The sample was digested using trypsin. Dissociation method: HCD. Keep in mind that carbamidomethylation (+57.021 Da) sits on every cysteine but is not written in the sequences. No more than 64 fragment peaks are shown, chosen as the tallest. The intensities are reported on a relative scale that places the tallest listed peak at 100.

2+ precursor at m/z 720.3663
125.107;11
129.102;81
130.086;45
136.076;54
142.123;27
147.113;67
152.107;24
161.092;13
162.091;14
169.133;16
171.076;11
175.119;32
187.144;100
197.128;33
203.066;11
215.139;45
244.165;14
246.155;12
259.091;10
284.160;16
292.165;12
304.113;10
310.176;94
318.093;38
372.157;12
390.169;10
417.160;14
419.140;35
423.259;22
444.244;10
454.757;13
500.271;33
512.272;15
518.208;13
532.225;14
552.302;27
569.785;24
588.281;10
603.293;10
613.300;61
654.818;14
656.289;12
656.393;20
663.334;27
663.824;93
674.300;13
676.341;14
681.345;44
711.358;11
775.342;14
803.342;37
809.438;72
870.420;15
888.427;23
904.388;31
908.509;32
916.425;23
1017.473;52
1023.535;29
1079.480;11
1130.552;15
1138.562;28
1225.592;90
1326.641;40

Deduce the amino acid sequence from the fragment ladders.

Since the precursor at m/z 720.3663 has charge 2+, its neutral mass is 1438.718 Da.

From a start of water plus a proton (19.018), the y ions read from the C-terminal end:
y1 147.113: +128.095 = K
y2 310.176: +163.063 = Y
y3 423.259: +113.083 = L/I
y4 552.302: +129.043 = tentatively E
y5 681.345: +129.043 = E
y6 809.438: +128.093 = K
y7 908.509: +99.071 = V
y8 1023.535: +115.026 = D
y9 1138.562: +115.027 = D
y10 1225.592: +87.030 = S
y11 1326.641: +101.049 = T
Delta mass, final y ion to intact peptide (MH+): 113.08 = L/I

The b ions, taken from the N-terminus, build up from a proton (1.007):
b2 215.139: +214.132 = a gap (could be L/I + T, in either order)
b? 532.225: +317.086 = residues not identified by this step
b? 888.427: +356.202 = residues not identified by this step
b? 1017.473: +129.046 = tentatively E
b? 1130.552: +113.079 = L/I
From the final b ion to the whole peptide (MH+ minus water): 291.16 = a gap (could be K + Y, in either order)

Partial sequence: LTSDDVKE(129.046 Da)LYK. L = Leu or Ile.

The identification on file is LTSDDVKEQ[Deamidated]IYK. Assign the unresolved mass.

The gap of 129.046 is Q[Deamidated], calculated 129.043.
Total: 1438.719 Da calculated, 1438.718 Da from the precursor.

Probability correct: 99%
Assigned peaks:
147.113: y1
310.176: y2
423.259: y3
552.302: y4
681.345: y5
809.438: y6
908.509: y7
454.757: y7^2
1023.535: y8
512.272: y8^2
1138.562: y9
569.785: y9^2
1225.592: y10
613.300: y10^2
1326.641: y11
663.824: y11^2
215.139: b2
532.225: b5
888.427: b8
1017.473: b9
1130.552: b10
129.102: y1-H2O
130.086: y1-NH3
292.165: y2-H2O
663.334: y5-H2O
654.818: y11-H2O^2
197.128: b2-H2O
284.160: b3-H2O
870.420: b8-H2O
187.144: a2
711.358: precursor-H2O^2
203.066: int SD
259.091: int EQ[Deamidated]
304.113: int TSD
318.093: int SDD
417.160: int SDDV
419.140: int TSDD
500.271: int KEQ[Deamidated]I
136.076: imm. Y